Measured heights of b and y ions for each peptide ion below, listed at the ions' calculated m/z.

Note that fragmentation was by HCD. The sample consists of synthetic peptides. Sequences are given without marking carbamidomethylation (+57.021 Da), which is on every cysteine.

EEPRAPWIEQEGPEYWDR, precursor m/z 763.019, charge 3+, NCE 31
mass=175.119, height=31 y1+
mass=259.092, height=12 b2+
mass=290.146, height=14 y2+
mass=340.672, height=2 b6++
mass=433.196, height=29 y6++
mass=461.706, height=8 y7++
mass=476.225, height=29 y3+
mass=490.253, height=7 b8++
mass=512.246, height=6 b4+
mass=554.775, height=8 b9++
mass=583.283, height=10 b5+
mass=590.257, height=2 y9++
mass=618.804, height=3 b10++
mass=639.289, height=38 y4+
mass=680.336, height=2 b6+
mass=683.325, height=4 b11++
mass=711.836, height=1 b12++
mass=768.331, height=11 y5+
mass=865.384, height=52 y6+
mass=866.416, height=70 b7+
mass=922.405, height=100 y7+
mass=966.455, height=2 y15++
mass=979.500, height=37 b8+
mass=1014.982, height=18 y16++
mass=1051.448, height=40 y8+
mass=1108.542, height=30 b9+
mass=1179.506, height=19 y9+
mass=1236.601, height=6 b10+
mass=1308.549, height=14 y10+
mass=1365.643, height=6 b11+
mass=1421.633, height=1 y11+
mass=1422.665, height=7 b12+

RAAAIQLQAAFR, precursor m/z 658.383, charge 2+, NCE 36
mass=175.119, height=100 y1+
mass=306.185, height=18 b6++
mass=322.187, height=6 y2+
mass=362.727, height=30 b7++
mass=370.220, height=16 b4+
mass=393.224, height=4 y3+
mass=426.756, height=13 b8++
mass=462.275, height=24 b9++
mass=464.262, height=15 y4+
mass=483.304, height=29 b5+
mass=592.320, height=16 y5+
mass=611.362, height=66 b6+
mass=705.404, height=24 y6+
mass=724.446, height=34 b7+
mass=833.463, height=36 y7+
mass=852.505, height=29 b8+
mass=923.542, height=22 b9+
mass=946.547, height=27 y8+
mass=994.579, height=44 b10+
mass=1017.584, height=21 y9+
mass=1088.621, height=53 y10+
mass=1141.648, height=19 b11+
mass=1159.658, height=72 y11+

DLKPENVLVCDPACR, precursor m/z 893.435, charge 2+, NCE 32
mass=175.119, height=7 y1+
mass=229.118, height=3 b2+
mass=454.266, height=1 b4+
mass=503.239, height=100 y4+
mass=583.309, height=2 b5+
mass=618.266, height=4 y5+
mass=697.352, height=1 b6+
mass=715.332, height=6 y12++
mass=778.297, height=14 y6+
mass=779.379, height=16 y13++
mass=796.420, height=3 b7+
mass=835.921, height=3 y14++
mass=877.365, height=18 y7+
mass=909.504, height=1 b8+
mass=990.450, height=28 y8+
mass=1008.572, height=1 b9+
mass=1089.518, height=8 y9+
mass=1168.603, height=1 b10+
mass=1203.561, height=12 y10+
mass=1283.630, height=5 b11+
mass=1332.604, height=6 y11+
mass=1429.656, height=81 y12+
mass=1557.751, height=1 y13+

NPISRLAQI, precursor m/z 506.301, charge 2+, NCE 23
mass=132.102, height=32 y1+
mass=212.103, height=21 b2+
mass=260.160, height=37 y2+
mass=325.187, height=41 b3+
mass=331.198, height=12 y3+
mass=341.206, height=1 b6++
mass=376.724, height=8 b7++
mass=400.753, height=12 y7++
mass=412.219, height=5 b4+
mass=440.754, height=73 b8++
mass=444.282, height=6 y4+
mass=449.279, height=100 y8++
mass=568.320, height=9 b5+
mass=600.383, height=13 y5+
mass=681.404, height=14 b6+
mass=687.415, height=88 y6+
mass=752.441, height=44 b7+
mass=800.499, height=40 y7+
mass=880.500, height=19 b8+
mass=897.552, height=5 y8+

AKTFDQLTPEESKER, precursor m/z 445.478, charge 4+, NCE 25
mass=175.119, height=1 y1+
mass=200.139, height=4 b2+
mass=260.148, height=3 y4++
mass=282.145, height=2 b5++
mass=292.147, height=5 y7+++
mass=325.830, height=4 y8+++
mass=346.174, height=5 b6++
mass=389.190, height=2 y6++
mass=402.716, height=1 b7++
mass=437.717, height=100 y7++
mass=448.255, height=2 b4+
mass=453.240, height=4 b8++
mass=488.241, height=56 y8++
mass=519.289, height=2 y4+
mass=544.783, height=10 y9++
mass=563.282, height=6 b5+
mass=569.956, height=2 y14+++
mass=648.331, height=5 y5+
mass=666.326, height=1 y11++
mass=674.325, height=3 b12++
mass=691.341, height=9 b6+
mass=777.374, height=4 y6+
mass=804.425, height=3 b7+
mass=874.427, height=3 y7+

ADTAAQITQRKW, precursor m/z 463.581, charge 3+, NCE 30
mass=187.071, height=50 b2+
mass=205.097, height=10 y1+
mass=288.119, height=14 b3+
mass=333.192, height=5 y2+
mass=359.156, height=7 b4+
mass=359.703, height=7 y5++
mass=416.245, height=13 y6++
mass=480.275, height=19 y7++
mass=489.293, height=10 y3+
mass=515.793, height=100 y8++
mass=551.312, height=59 y9++
mass=592.823, height=5 b11++
mass=601.836, height=80 y10++
mass=617.352, height=20 y4+
mass=659.349, height=37 y11++
mass=718.399, height=70 y5+
mass=831.484, height=45 y6+
mass=959.542, height=16 y7+
mass=1030.579, height=11 y8+

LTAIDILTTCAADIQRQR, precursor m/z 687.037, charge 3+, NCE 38
mass=175.119, height=24 y1+
mass=215.139, height=32 b2+
mass=286.176, height=4 b3+
mass=303.178, height=8 y2+
mass=350.714, height=42 y5++
mass=459.279, height=4 y3+
mass=514.287, height=4 b5+
mass=559.280, height=12 y9++
mass=587.337, height=3 y4+
mass=609.804, height=18 y10++
mass=660.328, height=45 y11++
mass=700.421, height=46 y5+
mass=716.870, height=81 y12++
mass=773.412, height=77 y13++
mass=830.925, height=100 y14++
mass=841.503, height=4 b8+
mass=886.485, height=4 y7+
mass=887.467, height=43 y15++
mass=922.986, height=61 y16++
mass=957.522, height=4 y8+
mass=973.510, height=29 y17++
mass=1117.553, height=3 y9+
mass=1319.648, height=3 y11+

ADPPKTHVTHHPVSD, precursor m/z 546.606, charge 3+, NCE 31
mass=134.045, height=7 y1+
mass=187.071, height=33 b2+
mass=221.077, height=26 y2+
mass=284.124, height=1 b3+
mass=320.145, height=1 y3+
mass=374.193, height=3 b7++
mass=417.198, height=33 y4+
mass=423.727, height=1 b8++
mass=446.220, height=4 y8++
mass=509.272, height=5 b5+
mass=514.749, height=1 y9++
mass=542.780, height=3 b10++
mass=554.257, height=8 y5+
mass=611.310, height=10 b11++
mass=629.320, height=4 y11++
mass=677.847, height=49 y12++
mass=691.316, height=4 y6+
mass=709.370, height=4 b13++
mass=726.373, height=100 y13++
mass=747.378, height=3 b7+
mass=783.887, height=3 y14++
mass=792.363, height=11 y7+
mass=891.432, height=3 y8+
mass=1129.538, height=3 y10+